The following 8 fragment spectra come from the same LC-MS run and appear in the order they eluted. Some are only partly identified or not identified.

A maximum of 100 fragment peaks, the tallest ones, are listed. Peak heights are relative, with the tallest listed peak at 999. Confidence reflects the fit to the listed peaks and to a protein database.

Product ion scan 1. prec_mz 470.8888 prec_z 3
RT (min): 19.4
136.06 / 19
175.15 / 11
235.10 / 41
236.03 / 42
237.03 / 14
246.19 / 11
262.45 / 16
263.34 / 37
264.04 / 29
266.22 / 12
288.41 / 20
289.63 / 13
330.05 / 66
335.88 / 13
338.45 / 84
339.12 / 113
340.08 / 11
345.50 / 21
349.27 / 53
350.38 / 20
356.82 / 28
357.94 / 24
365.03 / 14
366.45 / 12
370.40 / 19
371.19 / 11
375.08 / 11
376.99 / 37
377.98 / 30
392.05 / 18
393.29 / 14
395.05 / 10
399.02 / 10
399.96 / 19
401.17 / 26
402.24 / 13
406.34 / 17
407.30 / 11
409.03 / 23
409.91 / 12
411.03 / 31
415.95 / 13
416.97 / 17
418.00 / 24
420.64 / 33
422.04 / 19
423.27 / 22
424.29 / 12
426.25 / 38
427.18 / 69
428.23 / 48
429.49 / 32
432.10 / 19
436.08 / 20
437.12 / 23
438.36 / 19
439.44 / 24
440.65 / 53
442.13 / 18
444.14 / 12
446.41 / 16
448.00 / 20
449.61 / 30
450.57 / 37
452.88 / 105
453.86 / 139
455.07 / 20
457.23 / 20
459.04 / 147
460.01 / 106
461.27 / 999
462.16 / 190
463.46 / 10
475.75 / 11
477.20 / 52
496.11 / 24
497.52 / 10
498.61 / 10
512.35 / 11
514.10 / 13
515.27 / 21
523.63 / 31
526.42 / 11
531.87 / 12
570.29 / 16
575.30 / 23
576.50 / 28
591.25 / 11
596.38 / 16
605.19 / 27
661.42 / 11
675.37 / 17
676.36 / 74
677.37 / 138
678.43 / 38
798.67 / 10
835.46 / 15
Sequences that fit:
- TTASTQMNVQSSR (0.90)
PTMs: none
Precursor error: -8.7 ppm
Bonds covered: 2 of 12
Peak identities: 349.27 [y3], 477.20 [y4]

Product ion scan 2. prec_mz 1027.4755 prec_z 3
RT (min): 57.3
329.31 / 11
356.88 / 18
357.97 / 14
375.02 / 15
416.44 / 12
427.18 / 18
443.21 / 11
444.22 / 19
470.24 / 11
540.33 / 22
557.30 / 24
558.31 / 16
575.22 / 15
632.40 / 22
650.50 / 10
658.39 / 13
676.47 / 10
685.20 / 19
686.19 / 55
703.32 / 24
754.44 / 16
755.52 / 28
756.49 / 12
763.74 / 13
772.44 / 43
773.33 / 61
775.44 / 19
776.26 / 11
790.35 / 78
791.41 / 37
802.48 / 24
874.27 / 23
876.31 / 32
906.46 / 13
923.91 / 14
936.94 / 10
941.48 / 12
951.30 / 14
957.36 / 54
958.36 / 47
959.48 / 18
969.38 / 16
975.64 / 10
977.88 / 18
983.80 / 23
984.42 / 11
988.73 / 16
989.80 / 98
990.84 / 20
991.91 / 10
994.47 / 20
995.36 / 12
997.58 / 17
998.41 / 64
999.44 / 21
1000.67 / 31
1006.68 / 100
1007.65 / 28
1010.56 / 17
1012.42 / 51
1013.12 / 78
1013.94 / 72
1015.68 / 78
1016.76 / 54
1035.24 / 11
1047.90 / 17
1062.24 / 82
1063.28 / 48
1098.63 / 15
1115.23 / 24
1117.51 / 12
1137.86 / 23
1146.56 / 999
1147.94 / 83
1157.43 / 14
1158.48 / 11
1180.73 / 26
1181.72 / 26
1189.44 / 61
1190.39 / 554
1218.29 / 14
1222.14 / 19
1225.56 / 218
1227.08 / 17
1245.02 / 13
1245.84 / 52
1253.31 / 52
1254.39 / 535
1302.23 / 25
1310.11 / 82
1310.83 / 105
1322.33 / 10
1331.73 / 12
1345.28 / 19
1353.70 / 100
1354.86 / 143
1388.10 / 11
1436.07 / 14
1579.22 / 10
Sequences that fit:
- NPYSLGASPAGPAFGGSPATSM(ox)EDASEVIRK (0.90)
PTMs: oxidation on M22
Precursor error: -16.5 ppm
Bonds covered: 10 of 30
Source protein: Kinesin-like protein KIF21B (Kif21b, Q9QXL1)
Peak identities: 557.30 [b5-18], 632.40 [b6], 703.32 [b7], 772.44 [b8-18], 773.33 [b8-17], 790.35 [b8], 791.41 [b8 isotope], 802.48 [y7], 957.36 [y29^3+], 989.80 [y30^3+], 998.41 [b11-17], 999.44 [b11-17 isotope], 1015.68 [b11], 1016.76 [b11 isotope], 1062.24 [y21^2+], 1180.73 [y24-18^2+], 1189.44 [y24^2+], 1225.56 [y25^2+], 1310.11 [y27^2+], 1353.70 [y28^2+]

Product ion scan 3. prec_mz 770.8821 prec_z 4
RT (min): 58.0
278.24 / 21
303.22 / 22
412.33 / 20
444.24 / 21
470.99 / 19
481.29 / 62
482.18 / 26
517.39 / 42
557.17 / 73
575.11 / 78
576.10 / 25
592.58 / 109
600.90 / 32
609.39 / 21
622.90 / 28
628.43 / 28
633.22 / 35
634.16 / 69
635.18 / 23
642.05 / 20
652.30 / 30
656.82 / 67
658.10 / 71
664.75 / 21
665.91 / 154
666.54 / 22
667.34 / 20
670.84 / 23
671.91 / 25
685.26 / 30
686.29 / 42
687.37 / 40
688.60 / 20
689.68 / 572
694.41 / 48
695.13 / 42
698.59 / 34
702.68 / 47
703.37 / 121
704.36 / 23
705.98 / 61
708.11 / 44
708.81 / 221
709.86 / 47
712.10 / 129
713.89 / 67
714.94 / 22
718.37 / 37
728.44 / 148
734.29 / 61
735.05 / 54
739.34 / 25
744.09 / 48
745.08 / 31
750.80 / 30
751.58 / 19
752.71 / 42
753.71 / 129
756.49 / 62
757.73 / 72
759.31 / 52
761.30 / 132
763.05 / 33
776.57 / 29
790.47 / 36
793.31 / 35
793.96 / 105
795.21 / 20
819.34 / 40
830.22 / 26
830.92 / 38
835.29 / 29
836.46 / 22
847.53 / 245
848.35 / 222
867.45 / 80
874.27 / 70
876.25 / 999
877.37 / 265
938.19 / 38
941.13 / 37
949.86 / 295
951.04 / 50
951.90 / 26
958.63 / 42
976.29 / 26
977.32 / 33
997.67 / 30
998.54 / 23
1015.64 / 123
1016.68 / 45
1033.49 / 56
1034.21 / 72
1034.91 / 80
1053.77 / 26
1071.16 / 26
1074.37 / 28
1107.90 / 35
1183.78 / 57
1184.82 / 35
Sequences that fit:
- NPYSLGASPAGPAFGGSPATSM(ox)EDASEVIRK (0.90)
PTMs: oxidation on M22
Precursor error: +14.1 ppm
Bonds covered: 8 of 30
Source protein: Kinesin-like protein KIF21B (Kif21b, Q9QXL1)
Peak identities: 303.22 [y2], 592.58 [b13^2+], 665.91 [b14^2+], 689.68 [y20^3+], 703.37 [b7], 704.36 [b7 isotope], 708.81 [y21^3+], 790.47 [b8], 847.53 [y16^2+], 876.25 [y17^2+], 949.86 [y18^2+], 1015.64 [b11], 1016.68 [b11 isotope]

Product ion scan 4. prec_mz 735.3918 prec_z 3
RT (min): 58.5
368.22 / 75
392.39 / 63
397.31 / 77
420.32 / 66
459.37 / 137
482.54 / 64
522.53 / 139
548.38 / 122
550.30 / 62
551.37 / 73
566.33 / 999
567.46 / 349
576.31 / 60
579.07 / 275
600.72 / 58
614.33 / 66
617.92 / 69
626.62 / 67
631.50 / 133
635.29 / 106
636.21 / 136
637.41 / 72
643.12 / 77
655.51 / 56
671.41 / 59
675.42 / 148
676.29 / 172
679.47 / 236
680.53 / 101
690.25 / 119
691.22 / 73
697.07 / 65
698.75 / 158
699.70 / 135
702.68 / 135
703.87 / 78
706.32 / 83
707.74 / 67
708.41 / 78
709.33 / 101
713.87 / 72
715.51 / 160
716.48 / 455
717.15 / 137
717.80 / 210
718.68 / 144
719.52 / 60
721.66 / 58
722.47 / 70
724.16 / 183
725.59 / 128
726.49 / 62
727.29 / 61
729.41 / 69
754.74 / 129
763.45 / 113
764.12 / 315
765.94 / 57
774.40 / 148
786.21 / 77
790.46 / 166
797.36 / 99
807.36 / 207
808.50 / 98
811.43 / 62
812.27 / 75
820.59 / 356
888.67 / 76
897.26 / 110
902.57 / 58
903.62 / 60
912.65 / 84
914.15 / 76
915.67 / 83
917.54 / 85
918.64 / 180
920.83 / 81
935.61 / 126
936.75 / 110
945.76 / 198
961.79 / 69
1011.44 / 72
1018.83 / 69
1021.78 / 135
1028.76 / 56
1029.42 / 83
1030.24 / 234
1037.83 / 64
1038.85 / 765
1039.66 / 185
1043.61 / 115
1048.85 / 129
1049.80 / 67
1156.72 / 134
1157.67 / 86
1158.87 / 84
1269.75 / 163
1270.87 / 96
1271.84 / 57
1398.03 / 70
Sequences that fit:
- KWDLDQQELIQQIPNAHK (0.99)
PTMs: none
Precursor error: +6.8 ppm
Bonds covered: 9 of 17
Source protein: Kinesin-like protein KIF21B (Kif21b, Q9QXL1)
Peak identities: 522.53 [b8^2+], 548.38 [y5-18], 566.33 [y5], 567.46 [y5 isotope], 579.07 [b9^2+], 635.29 [b10^2+], 679.47 [y6], 680.53 [y6 isotope], 763.45 [b12^2+], 774.40 [y13^2+], 790.46 [y7-17], 807.36 [y7], 808.50 [y7 isotope], 917.54 [y8-18], 935.61 [y8], 945.76 [y16^2+], 1029.42 [b17^2+ or y17-18^2+], 1038.85 [y17^2+], 1043.61 [b8], 1156.72 [b9], 1157.67 [b9 isotope], 1269.75 [b10], 1270.87 [b10 isotope]

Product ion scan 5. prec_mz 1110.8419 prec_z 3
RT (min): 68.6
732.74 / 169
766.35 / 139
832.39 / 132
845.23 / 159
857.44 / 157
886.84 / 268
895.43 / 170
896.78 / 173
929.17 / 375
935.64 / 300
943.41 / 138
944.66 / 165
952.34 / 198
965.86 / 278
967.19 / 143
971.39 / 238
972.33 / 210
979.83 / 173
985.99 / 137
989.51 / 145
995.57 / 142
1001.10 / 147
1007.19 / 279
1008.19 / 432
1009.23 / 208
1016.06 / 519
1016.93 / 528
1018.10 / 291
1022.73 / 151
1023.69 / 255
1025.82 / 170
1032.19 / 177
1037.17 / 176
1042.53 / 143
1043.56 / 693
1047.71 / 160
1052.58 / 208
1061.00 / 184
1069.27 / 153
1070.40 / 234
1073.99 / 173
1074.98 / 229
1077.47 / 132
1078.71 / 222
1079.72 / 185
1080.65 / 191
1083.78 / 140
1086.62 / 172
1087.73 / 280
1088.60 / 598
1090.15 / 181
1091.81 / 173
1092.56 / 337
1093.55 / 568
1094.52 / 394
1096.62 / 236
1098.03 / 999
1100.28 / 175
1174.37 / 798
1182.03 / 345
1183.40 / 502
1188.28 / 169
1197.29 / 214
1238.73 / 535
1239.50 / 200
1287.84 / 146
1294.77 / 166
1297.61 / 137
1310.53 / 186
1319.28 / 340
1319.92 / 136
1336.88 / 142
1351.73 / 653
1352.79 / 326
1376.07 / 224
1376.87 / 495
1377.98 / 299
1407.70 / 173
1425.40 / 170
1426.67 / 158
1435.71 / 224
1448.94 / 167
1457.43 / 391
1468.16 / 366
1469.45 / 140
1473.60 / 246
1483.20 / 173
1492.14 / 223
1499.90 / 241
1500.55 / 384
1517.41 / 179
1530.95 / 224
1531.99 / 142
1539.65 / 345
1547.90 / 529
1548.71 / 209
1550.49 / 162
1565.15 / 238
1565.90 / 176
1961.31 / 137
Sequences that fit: unidentified

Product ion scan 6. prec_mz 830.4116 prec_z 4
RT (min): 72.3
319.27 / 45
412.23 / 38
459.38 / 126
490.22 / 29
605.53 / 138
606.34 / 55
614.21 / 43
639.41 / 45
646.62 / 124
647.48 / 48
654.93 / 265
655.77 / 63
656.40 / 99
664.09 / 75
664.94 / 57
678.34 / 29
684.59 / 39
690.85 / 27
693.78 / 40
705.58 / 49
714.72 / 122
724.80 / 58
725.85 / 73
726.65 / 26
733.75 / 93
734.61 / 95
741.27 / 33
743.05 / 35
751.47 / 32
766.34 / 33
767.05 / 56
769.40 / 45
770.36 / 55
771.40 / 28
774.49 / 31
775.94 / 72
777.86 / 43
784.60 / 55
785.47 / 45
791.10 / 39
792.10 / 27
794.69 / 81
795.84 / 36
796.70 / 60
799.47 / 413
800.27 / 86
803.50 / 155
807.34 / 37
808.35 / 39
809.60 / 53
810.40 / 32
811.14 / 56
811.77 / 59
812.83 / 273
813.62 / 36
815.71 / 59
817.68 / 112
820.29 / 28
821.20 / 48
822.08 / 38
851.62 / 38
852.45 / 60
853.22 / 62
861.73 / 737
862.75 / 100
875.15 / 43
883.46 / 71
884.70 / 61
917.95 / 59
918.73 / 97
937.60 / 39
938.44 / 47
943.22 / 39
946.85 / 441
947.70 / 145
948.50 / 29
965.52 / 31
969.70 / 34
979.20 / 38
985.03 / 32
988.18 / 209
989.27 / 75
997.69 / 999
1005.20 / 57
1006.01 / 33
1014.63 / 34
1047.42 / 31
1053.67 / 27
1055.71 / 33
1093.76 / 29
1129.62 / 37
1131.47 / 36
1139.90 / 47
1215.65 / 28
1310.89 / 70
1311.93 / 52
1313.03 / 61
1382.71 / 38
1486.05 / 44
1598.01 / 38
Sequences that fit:
- VC(cam)AQPDLVNETVTGLPDGAAPTGTEYETLTAK (0.90)
PTMs: carbamidomethylation on C2
Precursor error: +6.0 ppm
Bonds covered: 7 of 31
Source protein: Kinesin-like protein KIF21B (Kif21b, Q9QXL1)
Peak identities: 319.27 [y3], 459.38 [b4], 714.72 [b13^2+], 766.34 [b7-18], 799.47 [b15^2+], 812.83 [y16^2+], 861.73 [y17^2+], 883.46 [b8], 917.95 [y18^2+], 946.85 [y19^2+], 988.18 [y20-18^2+]

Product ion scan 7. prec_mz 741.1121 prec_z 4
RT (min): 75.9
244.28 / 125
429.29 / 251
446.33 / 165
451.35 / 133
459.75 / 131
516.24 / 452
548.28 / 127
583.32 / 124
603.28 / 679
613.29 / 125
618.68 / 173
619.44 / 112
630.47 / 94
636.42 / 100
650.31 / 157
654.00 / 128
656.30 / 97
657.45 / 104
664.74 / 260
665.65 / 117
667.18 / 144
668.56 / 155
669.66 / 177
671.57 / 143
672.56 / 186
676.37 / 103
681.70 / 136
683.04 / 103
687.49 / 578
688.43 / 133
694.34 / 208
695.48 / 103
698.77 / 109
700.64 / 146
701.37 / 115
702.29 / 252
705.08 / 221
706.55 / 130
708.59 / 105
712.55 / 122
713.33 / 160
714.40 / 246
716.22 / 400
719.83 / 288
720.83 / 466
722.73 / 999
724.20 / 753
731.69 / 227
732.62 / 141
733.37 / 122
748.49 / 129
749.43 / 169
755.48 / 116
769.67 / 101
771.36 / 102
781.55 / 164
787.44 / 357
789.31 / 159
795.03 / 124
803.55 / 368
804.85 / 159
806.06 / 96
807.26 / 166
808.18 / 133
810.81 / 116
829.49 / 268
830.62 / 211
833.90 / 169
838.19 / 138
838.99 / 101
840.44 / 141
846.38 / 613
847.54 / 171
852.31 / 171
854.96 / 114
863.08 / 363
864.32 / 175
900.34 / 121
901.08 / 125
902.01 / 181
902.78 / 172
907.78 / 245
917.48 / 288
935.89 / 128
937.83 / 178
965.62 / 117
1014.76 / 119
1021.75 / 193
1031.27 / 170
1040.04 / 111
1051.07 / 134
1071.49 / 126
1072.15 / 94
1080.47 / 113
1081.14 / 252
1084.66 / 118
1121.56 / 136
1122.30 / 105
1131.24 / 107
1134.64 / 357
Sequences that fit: no peptide assigned

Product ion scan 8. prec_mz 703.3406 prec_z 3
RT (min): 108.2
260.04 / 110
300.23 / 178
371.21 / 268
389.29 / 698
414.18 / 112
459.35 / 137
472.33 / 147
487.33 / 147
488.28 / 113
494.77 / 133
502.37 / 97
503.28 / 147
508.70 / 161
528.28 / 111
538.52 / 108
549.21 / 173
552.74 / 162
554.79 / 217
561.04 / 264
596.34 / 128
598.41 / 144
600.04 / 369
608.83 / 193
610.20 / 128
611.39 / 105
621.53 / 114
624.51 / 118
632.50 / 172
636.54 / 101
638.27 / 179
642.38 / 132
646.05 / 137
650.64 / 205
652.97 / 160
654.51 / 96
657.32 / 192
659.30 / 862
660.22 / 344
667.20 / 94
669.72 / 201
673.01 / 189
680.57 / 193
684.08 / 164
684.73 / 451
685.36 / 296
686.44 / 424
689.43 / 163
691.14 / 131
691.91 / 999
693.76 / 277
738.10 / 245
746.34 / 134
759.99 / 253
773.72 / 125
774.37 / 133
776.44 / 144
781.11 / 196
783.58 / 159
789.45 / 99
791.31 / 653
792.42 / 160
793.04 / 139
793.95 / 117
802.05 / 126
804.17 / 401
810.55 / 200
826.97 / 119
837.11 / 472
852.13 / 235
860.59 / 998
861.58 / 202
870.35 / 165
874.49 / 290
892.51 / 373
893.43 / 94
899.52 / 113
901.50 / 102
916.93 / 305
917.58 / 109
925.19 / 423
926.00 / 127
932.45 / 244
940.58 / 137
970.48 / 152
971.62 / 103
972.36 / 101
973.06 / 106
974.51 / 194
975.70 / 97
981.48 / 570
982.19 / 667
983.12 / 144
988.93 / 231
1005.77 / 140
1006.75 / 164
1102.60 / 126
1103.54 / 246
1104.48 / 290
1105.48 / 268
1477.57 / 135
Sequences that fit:
- EVNFQADLADLTC(cam)EIEIK (0.99)
PTMs: carbamidomethylation on C13
Precursor error: -6.8 ppm
Bonds covered: 12 of 17
Source protein: Kinesin-like protein KIF21B (Kif21b, Q9QXL1)
Peak identities: 371.21 [y3-18], 389.29 [y3], 494.77 [b9^2+], 502.37 [y4], 503.28 [y8^2+], 561.04 [y9^2+], 596.34 [y10^2+], 600.04 [b11-18^2+], 608.83 [b11^2+], 652.97 [y11^2+], 659.30 [b12^2+], 689.43 [b6], 774.37 [y6-17], 776.44 [a7], 791.31 [y6], 792.42 [y6 isotope], 804.17 [b14^2+], 860.59 [b15^2+], 874.49 [y7-18 or y15-18^2+], 892.51 [y7], 893.43 [y7 isotope], 925.19 [b16^2+], 940.58 [y16^2+], 970.48 [b9-18], 971.62 [b9-18 isotope], 981.48 [b17^2+], 1103.54 [b10]

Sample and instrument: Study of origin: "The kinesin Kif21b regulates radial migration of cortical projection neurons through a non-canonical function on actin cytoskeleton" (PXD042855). Material from Mus musculus was analysed. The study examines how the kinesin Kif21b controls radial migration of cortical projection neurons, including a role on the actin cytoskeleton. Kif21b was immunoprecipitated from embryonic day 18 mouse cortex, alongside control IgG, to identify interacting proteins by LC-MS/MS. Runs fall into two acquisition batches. Recorded for this sample: material: brain cortex; time: embryonic day 18. The sample was digested using trypsin. MS/MS on Orbitrap Exploris 480, fragmentation by CID. Fragment m/z values are accurate only to about 0.5.